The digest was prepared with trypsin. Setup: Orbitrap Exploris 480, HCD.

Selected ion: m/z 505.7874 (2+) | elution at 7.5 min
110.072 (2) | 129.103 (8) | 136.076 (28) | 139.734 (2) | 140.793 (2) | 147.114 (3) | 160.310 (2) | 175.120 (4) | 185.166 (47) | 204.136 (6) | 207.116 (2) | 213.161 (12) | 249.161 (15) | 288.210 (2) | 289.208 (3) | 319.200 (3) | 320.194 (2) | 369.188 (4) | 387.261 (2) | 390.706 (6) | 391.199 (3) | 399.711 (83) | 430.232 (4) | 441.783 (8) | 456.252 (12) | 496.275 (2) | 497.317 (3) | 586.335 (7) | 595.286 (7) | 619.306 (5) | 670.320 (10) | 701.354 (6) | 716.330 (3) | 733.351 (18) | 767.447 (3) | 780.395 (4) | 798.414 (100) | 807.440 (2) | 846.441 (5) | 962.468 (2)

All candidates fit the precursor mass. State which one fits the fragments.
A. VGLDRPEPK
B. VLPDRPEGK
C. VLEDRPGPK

B fits best. b and y ion matches: 2 for A, 10 for B and 5 for C.

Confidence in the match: near certain, 99%
Fragment assignments:
147.11,y1
204.14,y2
430.23,y4
586.34,y5
701.35,y6
798.41,y7
399.71,y7++
456.25,y8++
213.16,b2
807.44,b7
129.10,y1-H2O
390.71,y7-H2O++
391.20,y7-NH3++
185.17,a2
369.19,internal PDR
595.29,internal PDRPE